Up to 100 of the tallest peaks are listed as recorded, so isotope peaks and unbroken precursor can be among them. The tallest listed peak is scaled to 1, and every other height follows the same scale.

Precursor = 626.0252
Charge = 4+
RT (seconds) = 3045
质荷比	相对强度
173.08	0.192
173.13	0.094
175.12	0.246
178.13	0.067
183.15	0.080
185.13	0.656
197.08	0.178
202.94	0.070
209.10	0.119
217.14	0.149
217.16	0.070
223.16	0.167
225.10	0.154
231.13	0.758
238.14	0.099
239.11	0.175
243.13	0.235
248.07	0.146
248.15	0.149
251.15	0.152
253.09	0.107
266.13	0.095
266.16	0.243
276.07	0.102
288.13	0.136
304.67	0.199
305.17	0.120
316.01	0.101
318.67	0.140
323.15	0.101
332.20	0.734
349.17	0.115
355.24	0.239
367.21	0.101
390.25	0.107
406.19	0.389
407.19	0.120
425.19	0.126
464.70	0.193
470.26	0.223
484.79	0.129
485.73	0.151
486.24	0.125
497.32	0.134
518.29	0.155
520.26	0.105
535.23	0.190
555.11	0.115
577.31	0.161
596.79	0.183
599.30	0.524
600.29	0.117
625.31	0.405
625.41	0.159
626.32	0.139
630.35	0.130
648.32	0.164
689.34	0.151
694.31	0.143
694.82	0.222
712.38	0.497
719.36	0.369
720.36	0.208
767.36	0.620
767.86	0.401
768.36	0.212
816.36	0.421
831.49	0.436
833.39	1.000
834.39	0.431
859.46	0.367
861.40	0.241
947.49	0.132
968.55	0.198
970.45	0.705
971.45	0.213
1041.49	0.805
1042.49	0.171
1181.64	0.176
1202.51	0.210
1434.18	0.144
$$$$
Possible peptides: {"KHTWMEDADSC[+57.0215]VAHNALEC[+57.0215]AR": 0.99}
Calculated mass: 2500.0682 Da | Error: +1.4 ppm | Explained intensity: 35% | Cleavages seen: 11 of 20 | From protein: Pre-mRNA-processing factor 6 (PRPF6, O94906) | Location: 540-560 | Protein's organism: Homo sapiens
Fragment matches: 833.39 is y7; 1041.49 is y9; 970.45 is y8; 834.39 is y7 M+1; 816.36 is y7-NH3; 406.19 is y3; 719.36 is y6; 175.12 is y1; 266.16 is b2; 694.82 is y12 2+ M+1; 971.45 is y8 M+1; 720.36 is y6 M+1; 464.70 is b7 2+; 535.23 is y4; 1042.49 is y9 M+1; 485.73 is y8 2+; 248.15 is b2-H2O; 694.31 is y12 2+; 425.19 is int. HTW; 407.19 is y3 M+1; 367.21 is b3; 323.15 is int. AHN

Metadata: Material from Homo sapiens was analysed. Conditions of this sample: material: cultured colon cancer cells; method: Q Exactive LC-MS/MS. Proteins were proteolysed with trypsin. Fragmentation was carried out by HCD.